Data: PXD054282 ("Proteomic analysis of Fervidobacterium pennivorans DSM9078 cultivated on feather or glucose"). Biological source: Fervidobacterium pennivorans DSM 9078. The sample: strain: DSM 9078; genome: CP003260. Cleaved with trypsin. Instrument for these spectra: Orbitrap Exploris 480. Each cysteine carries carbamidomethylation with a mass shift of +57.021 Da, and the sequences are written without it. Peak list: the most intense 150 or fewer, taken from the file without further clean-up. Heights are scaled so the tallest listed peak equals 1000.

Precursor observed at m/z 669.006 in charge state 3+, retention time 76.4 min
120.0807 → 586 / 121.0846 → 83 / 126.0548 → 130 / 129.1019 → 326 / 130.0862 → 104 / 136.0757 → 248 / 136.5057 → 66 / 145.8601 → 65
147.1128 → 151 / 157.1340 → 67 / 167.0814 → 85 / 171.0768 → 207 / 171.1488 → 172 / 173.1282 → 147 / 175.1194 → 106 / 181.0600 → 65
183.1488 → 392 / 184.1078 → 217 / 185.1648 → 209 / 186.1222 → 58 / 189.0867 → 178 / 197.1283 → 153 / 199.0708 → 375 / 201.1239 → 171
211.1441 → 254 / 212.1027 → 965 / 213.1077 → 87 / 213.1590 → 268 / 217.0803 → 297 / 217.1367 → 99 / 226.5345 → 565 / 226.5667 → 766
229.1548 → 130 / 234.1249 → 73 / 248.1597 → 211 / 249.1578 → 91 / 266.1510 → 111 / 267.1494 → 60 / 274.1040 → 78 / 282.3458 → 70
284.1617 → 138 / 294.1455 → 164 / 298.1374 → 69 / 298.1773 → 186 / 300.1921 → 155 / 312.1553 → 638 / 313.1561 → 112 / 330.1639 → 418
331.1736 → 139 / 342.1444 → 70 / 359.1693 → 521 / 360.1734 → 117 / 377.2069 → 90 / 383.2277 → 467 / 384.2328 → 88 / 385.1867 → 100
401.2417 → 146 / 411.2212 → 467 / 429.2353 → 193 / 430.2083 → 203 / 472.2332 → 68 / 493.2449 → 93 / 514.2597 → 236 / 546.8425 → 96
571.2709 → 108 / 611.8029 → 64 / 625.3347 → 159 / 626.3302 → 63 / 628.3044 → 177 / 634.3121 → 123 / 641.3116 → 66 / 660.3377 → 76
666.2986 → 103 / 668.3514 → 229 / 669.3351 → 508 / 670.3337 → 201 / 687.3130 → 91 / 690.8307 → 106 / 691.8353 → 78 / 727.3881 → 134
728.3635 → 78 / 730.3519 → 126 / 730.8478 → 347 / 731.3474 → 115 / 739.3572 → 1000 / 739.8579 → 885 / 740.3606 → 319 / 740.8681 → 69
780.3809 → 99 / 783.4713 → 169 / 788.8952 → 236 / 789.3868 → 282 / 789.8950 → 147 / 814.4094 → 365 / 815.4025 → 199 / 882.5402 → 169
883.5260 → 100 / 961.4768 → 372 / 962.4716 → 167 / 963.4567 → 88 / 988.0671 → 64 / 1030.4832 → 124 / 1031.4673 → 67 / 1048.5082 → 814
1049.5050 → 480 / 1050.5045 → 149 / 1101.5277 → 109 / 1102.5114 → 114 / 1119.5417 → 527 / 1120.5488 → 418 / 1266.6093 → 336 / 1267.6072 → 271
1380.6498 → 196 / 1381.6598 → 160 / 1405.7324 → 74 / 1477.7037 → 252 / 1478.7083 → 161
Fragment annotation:
- imm F, 120.0807
- imm F isotope, 121.0846
- y1-H2O, 129.1019
- y1-NH3, 130.0862
- y1, 147.1128
- internal SL-CO, 173.1282
- internal PN-CO, 184.1078
- internal LV-CO, 185.1648
- a2, 189.0867
- internal VP, 197.1283
- b2-H2O, 199.0708
- internal SL, 201.1239
- internal PN, 212.1027
- internal PN isotope, 213.1077
- internal LV, 213.1590
- b2, 217.0803
- y2, 248.1597
- internal SLV, 300.1921
- b3-H2O, 312.1553
- b3-H2O isotope, 313.1561
- b3, 330.1639
- internal PNF, 359.1693
- internal PNF isotope, 360.1734
- y3, 377.2069
- a4, 401.2417
- b4-H2O, 411.2212
- b4, 429.2353
- internal PNFA, 430.2083
- y8-H2O²⁺, 472.2332
- y4, 514.2597
- y5, 628.3044
- y12²⁺, 690.8307
- y13-H2O²⁺, 730.3519
- y13-NH3²⁺, 730.8478
- y13-NH3²⁺ isotope, 731.3474
- y13²⁺, 739.3572
- y13²⁺ isotope, 739.8579
- y13²⁺ 2nd isotope, 740.3606
- y13²⁺ 3rd isotope, 740.8681
- y14-NH3²⁺, 780.3809
- y14²⁺, 788.8952
- y7, 814.4094
- y8, 961.4768
- y8 isotope, 962.4716
- y9-H2O, 1030.4832
- y9-NH3, 1031.4673
- y9, 1048.5082
- y9 isotope, 1049.5050
- y9 2nd isotope, 1050.5045
- y10-H2O, 1101.5277
- y10-NH3, 1102.5114
- y10, 1119.5417
- y10 isotope, 1120.5488
- y11, 1266.6093
- y11 isotope, 1267.6072
- y12, 1380.6498
- y12 isotope, 1381.6598
- y13, 1477.7037
- y13 isotope, 1478.7083
Putative IDs:
- ESLVVPNFASFSVNHETK [99%]
PTMs: none
Monoisotopic mass: 2003.9953 Da
Intensity explained: 65%
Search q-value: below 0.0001
Neutral mass: 2003.996 Da